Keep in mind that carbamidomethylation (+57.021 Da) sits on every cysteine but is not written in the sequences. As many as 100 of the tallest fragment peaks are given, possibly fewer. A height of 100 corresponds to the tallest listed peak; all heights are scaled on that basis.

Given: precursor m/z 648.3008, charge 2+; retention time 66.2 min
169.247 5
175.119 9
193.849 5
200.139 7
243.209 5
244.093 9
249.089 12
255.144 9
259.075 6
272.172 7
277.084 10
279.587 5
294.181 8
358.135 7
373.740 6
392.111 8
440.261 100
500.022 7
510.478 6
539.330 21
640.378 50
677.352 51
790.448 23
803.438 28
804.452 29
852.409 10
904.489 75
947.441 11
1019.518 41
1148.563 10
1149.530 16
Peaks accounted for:
mz,ion
175.119,y1
249.089,a2
255.144,y2-17
259.075,b2-18
272.172,y2
277.084,b2
392.111,b3
440.261,y4
539.330,y5
640.378,y6
803.438,y7
904.489,y8
1019.518,y9
1148.563,y10
Match: M(+15.99)EDTYTVPAPR
Assignment confidence: 99%
Error: +0.5 ppm
Bonds covered: 9 of 10
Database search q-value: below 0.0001
Organism: Bdellovibrio bacteriovorus
Measured neutral mass: 1294.587 Da
Stretches of unproven order: P8-A9

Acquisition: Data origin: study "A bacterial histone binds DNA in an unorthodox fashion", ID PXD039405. Experimental condition: organism: Bdellovibrio bacteriovorus; material: cells; extract: whole cell extract; method: Q Exactive, HCD, 120 min gradient. Protease: trypsin. Ions fragmented via HCD.